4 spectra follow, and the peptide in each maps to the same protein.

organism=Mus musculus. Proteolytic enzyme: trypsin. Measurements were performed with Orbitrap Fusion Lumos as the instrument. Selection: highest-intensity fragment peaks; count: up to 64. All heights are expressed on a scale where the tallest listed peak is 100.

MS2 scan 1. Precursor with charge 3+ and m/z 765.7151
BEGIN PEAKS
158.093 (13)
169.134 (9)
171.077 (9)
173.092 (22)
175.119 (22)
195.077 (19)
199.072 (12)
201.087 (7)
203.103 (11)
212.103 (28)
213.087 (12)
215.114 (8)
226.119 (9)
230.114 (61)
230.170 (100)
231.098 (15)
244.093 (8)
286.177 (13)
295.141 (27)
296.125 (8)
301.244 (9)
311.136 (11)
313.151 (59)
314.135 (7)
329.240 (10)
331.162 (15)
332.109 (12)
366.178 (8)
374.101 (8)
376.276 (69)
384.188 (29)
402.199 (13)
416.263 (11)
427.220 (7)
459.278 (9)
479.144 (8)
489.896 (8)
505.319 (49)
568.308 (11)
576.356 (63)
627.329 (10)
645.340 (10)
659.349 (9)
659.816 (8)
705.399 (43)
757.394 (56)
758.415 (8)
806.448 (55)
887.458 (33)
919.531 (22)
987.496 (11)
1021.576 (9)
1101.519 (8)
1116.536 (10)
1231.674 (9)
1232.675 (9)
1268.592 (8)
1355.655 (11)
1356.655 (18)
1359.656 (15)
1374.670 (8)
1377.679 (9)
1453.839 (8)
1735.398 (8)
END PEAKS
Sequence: TQTAIASEDM[+15.9949]PNTLTEAEK[+229.1629]
How sure: 95%
Ions assigned: 173.09 int. TA, 201.09 int. EA, 203.10 int. TE-CO, 212.10 b2-H2O, 213.09 b2-NH3, 230.11 b2, 230.17 intact tag, 231.10 int. TE, 286.18 int. TAI, 313.15 b3-H2O, 314.14 b3-NH3, 331.16 b3, 332.11 int. SED, 376.28 y1, 384.19 b4-H2O, 402.20 b4, 479.14 int. SEDM[+15.9949], 505.32 y2, 568.31 b6-H2O, 576.36 y3, 705.40 y4, 806.45 y5, 919.53 y6, 1231.67 y9, 1232.68 y9 isotope

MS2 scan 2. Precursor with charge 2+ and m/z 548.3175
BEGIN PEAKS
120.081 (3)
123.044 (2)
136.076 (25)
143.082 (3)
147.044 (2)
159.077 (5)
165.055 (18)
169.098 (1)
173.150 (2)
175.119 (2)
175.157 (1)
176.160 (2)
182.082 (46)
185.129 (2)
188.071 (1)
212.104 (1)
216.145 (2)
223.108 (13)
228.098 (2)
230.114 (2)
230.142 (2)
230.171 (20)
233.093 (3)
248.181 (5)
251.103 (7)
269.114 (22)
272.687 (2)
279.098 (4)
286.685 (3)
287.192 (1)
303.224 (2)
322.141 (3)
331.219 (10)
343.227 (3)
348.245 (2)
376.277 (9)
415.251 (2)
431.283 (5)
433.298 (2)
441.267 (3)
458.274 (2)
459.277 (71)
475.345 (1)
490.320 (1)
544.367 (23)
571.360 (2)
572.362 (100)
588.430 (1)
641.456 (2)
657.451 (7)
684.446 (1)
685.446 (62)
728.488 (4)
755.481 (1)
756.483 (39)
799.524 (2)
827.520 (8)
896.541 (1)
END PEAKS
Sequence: [+229.1629]-TQILAASY
How sure: 99%
Ions assigned: 136.08 immonium Y, 143.08 int. AA, 159.08 int. AS, 182.08 y1, 185.13 int. LA, 212.10 int. AAS-H2O, 230.11 int. AAS, 230.17 intact tag, 251.10 y2-H2O, 269.11 y2, 303.22 a1, 322.14 y3-H2O, 331.22 b1, 431.28 a2, 441.27 b2-H2O, 459.28 b2, 544.37 a3, 572.36 b3, 657.45 a4, 685.45 b4, 728.49 a5, 756.48 b5, 799.52 a6, 827.52 b6, 896.54 b7-H2O

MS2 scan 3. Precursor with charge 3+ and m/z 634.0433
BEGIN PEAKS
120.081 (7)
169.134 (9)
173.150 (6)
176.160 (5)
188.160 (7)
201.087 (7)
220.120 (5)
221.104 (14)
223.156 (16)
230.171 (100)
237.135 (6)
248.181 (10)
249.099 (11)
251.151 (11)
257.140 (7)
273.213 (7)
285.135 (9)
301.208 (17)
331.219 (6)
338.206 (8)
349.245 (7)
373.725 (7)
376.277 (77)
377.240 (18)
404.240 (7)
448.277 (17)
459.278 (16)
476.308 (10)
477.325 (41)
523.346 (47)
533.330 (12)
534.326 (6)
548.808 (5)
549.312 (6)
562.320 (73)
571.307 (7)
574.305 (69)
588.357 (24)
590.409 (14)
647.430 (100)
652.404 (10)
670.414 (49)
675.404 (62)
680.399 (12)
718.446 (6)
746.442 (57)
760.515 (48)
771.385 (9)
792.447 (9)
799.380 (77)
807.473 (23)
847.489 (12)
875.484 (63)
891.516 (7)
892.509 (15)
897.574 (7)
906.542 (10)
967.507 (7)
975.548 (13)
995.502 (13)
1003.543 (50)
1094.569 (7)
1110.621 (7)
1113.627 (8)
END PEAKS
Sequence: [+229.1629]-AFNLAEQHLGLTK[+229.1629]
How sure: 99%
Ions assigned: 120.08 immonium F, 201.09 int. AE, 223.16 int. HL-CO, 230.17 intact tag, 251.15 int. HL, 273.21 a1, 301.21 b1, 376.28 y1, 448.28 b2, 477.33 y2, 534.33 a3, 562.32 b3, 590.41 y3, 647.43 y4, 675.40 b4, 718.45 a5, 746.44 b5, 760.52 y5, 847.49 a6, 875.48 b6, 897.57 y6, 975.55 a7, 1003.54 b7

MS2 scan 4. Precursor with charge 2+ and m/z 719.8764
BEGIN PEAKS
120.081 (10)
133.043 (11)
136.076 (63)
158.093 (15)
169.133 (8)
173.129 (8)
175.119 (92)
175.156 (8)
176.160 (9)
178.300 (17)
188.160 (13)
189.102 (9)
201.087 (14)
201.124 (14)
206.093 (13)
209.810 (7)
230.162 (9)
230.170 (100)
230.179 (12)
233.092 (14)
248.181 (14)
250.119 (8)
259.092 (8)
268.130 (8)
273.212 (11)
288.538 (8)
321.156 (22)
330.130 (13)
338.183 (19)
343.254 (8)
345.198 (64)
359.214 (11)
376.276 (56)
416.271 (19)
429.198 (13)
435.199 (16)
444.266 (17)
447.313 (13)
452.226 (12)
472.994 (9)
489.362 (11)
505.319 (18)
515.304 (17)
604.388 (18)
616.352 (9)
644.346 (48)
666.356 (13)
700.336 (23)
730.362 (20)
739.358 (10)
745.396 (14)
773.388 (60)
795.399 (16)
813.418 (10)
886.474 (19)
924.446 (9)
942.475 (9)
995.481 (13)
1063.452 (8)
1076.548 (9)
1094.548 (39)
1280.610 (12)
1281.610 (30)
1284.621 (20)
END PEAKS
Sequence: [+229.1629]-DVAEEITNYR
How sure: 99%
Ions assigned: 136.08 immonium Y, 158.09 y1-NH3, 175.12 y1, 201.09 int. AE, 230.17 intact tag, 259.09 int. EE, 321.16 y2-NH3, 330.13 int. AEE, 338.18 y2, 345.20 b1, 416.27 a2, 429.20 int. VAEE, 435.20 y3-NH3, 444.27 b2, 452.23 y3, 515.30 b3, 616.35 a4, 644.35 b4, 666.36 y5, 745.40 a5, 773.39 b5, 795.40 y6, 886.47 b6, 924.45 y7, 995.48 y8, 1076.55 y9-H2O, 1094.55 y9

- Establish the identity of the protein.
  Spectrin beta chain, non-erythrocytic 1 (Sptbn1, Q62261).